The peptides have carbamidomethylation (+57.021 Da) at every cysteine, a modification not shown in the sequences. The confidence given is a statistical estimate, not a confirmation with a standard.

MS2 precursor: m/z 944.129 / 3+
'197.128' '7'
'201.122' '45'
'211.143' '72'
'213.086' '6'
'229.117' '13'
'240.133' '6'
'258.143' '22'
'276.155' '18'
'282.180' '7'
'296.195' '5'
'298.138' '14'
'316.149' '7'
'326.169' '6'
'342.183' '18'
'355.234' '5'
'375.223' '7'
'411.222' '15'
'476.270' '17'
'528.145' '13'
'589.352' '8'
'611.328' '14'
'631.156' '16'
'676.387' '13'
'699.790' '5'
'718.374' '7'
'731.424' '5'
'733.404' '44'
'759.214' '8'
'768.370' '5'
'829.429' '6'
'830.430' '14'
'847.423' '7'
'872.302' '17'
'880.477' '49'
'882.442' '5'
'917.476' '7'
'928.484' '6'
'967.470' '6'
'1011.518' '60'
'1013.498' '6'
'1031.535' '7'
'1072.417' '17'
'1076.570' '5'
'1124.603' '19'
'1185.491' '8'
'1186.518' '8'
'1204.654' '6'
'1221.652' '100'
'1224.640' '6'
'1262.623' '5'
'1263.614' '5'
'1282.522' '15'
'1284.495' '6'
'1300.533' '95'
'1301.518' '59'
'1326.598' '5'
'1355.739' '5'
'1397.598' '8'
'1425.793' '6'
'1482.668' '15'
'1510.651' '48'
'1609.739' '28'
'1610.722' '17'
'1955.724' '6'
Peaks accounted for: 276.155 y2 +EK | 375.223 y3 +V | 476.270 y4 +T | 589.352 y5 +L | 676.387 y6 +S | 733.404 y7 +G | 880.477 y8 +F | 1011.518 y9 +M | 1124.603 y10 +L | 1221.652 y11 +P | 611.328 y11++ | 201.122 b2 +IS | 1185.491 b10 | 1300.533 b11 +D | 1397.598 b12 +P | 1510.651 b13 +L | 1609.739 b14 +V | 258.143 y2-H2O | 296.195 b3-H2O | 1282.522 b11-H2O | 1482.668 a13 | 197.128 int(VP) | 211.143 int(PL) | 213.086 int(DP) | 229.117 int(VE) | 326.169 int(DPL) | 342.183 int(PLM)
Best match: ISILQ[Deamidated]CHGDCDPLVPLMFGSLTVEK
Confidence in the match: 99%
Theoretical neutral mass: 2829.3751 Da; Explained intensity: 69%; From protein: Acyl-protein thioesterase 1 (LYPLA1, O75608); Protein's organism: Homo sapiens; Observed mass: 2829.365 Da; Residues whose order the peaks leave open: I1-S2, I3-C10, E24-K25

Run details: The sample material stems from Homo sapiens. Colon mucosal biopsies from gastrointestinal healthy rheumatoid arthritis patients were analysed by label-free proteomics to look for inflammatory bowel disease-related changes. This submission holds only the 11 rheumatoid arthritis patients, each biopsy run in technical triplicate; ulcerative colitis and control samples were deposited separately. Sample details: material: colon mucosa biopsy; clinical group: rheumatoid arthritis, gastrointestinal healthy; method: label-free LC-MS/MS, Q Exactive Plus, positive DDA. The technique used to fragment the peptides was HCD.